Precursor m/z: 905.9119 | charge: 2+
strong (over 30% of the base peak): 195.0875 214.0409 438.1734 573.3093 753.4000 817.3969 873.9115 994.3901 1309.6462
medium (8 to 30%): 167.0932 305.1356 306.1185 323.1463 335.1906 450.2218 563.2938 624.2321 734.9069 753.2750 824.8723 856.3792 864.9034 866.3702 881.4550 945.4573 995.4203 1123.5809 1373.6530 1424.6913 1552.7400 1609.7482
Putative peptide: HGQDGEELQPM[Oxidation]GGGQRV, probability 99%
Modifications: oxidation on M11 | Monoisotopic mass: 1809.8064 Da | Share of listed intensity explained: 77% | Cleavages seen: 8 of 16 | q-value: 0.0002 | Source protein: Major facilitator superfamily (MFS) profile domain-containing protein (DPMN_092020, A0A9D4R0J4) | Residues: 548-564 | Observed mass: 1809.809 Da
Assignments: 167.0932 (a2), 195.0875 (b2), 305.1356 (b3-18), 306.1185 (b3-17), 323.1463 (b3), 438.1734 (b4), 573.3093 (y6), 624.2321 (b6), 753.2750 (b7), 753.4000 (y8-64), 817.3969 (y8), 866.3702 (b8), 873.9115 (parent-64^2+), 881.4550 (y9-64), 945.4573 (y9), 1123.5809 (y11-64), 1309.6462 (y13-64), 1373.6530 (y13), 1552.7400 (y15-64), 1609.7482 (y16-64)

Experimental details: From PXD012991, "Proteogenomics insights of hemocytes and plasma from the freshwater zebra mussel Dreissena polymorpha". Organism of origin: Dreissena polymorpha. Peptides were produced with trypsin as the protease. Acquired on Q Exactive.